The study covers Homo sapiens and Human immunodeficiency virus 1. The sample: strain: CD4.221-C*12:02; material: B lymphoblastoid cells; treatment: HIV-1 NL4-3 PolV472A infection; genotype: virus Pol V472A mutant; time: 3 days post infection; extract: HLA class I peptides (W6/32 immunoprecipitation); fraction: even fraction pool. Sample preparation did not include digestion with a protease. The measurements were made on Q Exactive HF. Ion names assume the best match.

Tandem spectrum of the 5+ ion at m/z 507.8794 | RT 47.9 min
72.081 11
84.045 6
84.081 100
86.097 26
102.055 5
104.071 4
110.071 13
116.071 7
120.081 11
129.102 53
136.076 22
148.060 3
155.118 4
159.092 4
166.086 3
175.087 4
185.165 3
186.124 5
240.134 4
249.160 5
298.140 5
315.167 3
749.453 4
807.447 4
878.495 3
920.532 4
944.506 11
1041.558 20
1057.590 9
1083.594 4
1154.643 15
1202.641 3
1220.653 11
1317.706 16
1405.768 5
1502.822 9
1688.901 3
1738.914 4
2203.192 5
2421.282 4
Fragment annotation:
y1 +P	116.071
y6	749.453
y7 +E	878.495
y8 +Y	1041.558
y9 +L	1154.643
y10 +Y	1317.706
y12 +GK	1502.822
y13 +W	1688.901
b3 +KAD	315.167
y17-H2O	2203.192
b3-NH3	298.140
imm. E-H2O	84.045
imm. K-NH3	84.081
imm. L/I	86.097
imm. E	102.055
imm. H	110.071
imm. F	120.081
imm. Y	136.076
imm. W	159.092
Putative peptide: KADEKKFWGKYLYEIARRHP
Confidence: good
Modifications: none | Monoisotopic mass: 2534.3546 Da | Precursor error: +2.4 ppm | Cleavages seen: 9 of 19 | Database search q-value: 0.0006 | Protein match: Albumin (ALB, P02769) | Taxon: Bos taurus | Measured neutral mass: 2534.361 Da | Residues whose order the peaks leave open: K1-D3, E4-F7, G9-K10, I15-H19